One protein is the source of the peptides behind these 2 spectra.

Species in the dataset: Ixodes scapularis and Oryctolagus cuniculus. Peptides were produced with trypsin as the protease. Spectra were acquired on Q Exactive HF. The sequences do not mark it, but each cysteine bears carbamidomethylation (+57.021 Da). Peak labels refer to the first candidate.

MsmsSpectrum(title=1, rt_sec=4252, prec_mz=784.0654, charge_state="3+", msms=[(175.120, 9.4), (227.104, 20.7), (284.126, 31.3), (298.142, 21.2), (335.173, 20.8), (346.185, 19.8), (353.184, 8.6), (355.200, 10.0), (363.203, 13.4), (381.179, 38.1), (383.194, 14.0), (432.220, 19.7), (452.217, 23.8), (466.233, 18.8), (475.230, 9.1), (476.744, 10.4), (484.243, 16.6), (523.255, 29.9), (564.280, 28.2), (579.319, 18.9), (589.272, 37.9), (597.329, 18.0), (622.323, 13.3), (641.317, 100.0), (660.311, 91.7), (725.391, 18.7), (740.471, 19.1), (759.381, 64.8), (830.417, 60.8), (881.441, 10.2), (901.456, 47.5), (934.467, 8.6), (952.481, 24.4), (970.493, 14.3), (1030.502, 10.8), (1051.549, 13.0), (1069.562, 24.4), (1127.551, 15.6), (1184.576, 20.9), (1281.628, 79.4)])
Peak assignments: 175.120 is y1, 227.104 is int. PE, 284.126 is b3, 298.142 is int. PEA, 346.185 is y3, 355.200 is a4, 381.179 is int. PGPE, 383.194 is b4, 452.217 is int. PGPEA, 466.233 is b5-H2O, 475.230 is y4, 484.243 is b5, 523.255 is int. PGPEAA, 564.280 is y11^2, 579.319 is b6-H2O, 589.272 is y5, 597.329 is b6, 641.317 is y13^2, 660.311 is y6, 725.391 is b7, 759.381 is y7, 830.417 is y8, 881.441 is b9-H2O, 901.456 is y9, 952.481 is b10-H2O, 970.493 is b10, 1030.502 is y10, 1051.549 is b11-H2O, 1069.562 is b11, 1127.551 is y11, 1184.576 is y12, 1281.628 is y13
Shortlist:
#1 PADVTIQSSAVPGPEAAVANEGNR, 0.99

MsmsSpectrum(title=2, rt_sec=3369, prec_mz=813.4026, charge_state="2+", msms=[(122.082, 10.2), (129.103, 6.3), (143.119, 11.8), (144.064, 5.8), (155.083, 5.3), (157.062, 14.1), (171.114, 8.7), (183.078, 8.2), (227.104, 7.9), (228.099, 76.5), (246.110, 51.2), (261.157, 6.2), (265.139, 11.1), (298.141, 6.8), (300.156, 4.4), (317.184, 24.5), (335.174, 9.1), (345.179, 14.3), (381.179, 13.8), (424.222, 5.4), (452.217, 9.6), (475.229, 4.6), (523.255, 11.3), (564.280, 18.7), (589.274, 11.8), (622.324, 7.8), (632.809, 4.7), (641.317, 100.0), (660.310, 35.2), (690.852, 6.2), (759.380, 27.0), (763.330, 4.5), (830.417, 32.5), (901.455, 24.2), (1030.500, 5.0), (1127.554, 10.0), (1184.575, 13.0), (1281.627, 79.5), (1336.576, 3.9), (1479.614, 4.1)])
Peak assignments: 143.119 is int. AV-CO, 155.083 is int. PG, 157.062 is b2-H2O, 171.114 is int. AV, 227.104 is int. PE, 228.099 is b3-H2O, 246.110 is b3, 298.141 is int. PEA, 317.184 is a4, 345.179 is b4, 381.179 is int. PGPE, 424.222 is b5-H2O, 452.217 is int. PGPEA, 475.229 is y4, 523.255 is int. PGPEAA, 564.280 is y11^2, 589.274 is y5, 632.809 is y13-NH3^2, 641.317 is y13^2, 660.310 is y6, 690.852 is y14^2, 759.380 is y7, 830.417 is y8, 901.455 is y9, 1030.500 is y10, 1127.554 is y11, 1184.575 is y12, 1281.627 is y13
Shortlist:
#1 SSAVPGPEAAVANEGNR, 0.99

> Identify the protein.
Cuticular protein, putative (8026846, B7PA48, Ixodes scapularis).

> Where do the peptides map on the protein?
PADVTIQSSAVPGPEAAVANEGNR (98-121), SSAVPGPEAAVANEGNR (105-121).

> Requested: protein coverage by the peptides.
The peptides cover 24 of the 123 residues, i.e. 20%.